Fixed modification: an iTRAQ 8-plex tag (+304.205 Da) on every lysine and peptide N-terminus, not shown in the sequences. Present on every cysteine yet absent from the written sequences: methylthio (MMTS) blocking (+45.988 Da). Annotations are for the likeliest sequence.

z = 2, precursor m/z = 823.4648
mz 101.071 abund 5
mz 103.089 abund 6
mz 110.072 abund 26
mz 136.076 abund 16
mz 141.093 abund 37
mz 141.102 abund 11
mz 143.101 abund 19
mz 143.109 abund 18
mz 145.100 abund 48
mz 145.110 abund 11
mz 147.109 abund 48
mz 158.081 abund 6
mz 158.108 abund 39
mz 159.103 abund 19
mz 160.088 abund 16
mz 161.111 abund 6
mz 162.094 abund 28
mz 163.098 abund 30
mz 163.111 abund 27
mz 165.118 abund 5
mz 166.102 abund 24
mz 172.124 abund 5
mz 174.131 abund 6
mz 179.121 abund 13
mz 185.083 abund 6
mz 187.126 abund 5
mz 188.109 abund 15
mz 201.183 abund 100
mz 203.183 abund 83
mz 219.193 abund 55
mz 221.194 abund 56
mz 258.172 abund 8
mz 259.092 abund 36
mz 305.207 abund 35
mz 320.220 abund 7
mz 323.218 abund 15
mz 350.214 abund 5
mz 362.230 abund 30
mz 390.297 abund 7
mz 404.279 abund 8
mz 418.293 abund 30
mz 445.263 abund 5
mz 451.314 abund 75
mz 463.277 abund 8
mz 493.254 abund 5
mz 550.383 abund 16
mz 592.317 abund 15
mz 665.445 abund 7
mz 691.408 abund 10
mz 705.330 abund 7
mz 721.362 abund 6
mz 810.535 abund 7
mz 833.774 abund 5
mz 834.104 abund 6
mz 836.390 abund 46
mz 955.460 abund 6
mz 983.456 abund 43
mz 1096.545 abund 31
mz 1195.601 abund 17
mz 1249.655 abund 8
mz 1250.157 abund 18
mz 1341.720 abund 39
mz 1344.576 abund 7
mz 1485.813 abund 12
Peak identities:
451.314	y(1)
836.390	b(5)
983.456	b(6)
1096.545	b(7)
362.230	b(1)
1195.601	b(8)
550.383	y(2)
592.317	b(3)
463.277	b(2)
810.535	y(4)
721.362	b(4)
955.460	a(6)
445.263	b(2)-H2O
Match: GTEEDFLVK (99%)
Theoretical neutral mass: 1644.9184 Da; Precursor error: -2.0 ppm; Intensity explained: 22%; Order not shown by the fragments: none

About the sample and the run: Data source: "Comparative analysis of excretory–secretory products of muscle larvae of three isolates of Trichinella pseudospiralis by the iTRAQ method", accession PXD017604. Species sampled: Trichinella pseudospiralis. Digestion enzyme: trypsin. For these measurements the instrument was Q Exactive.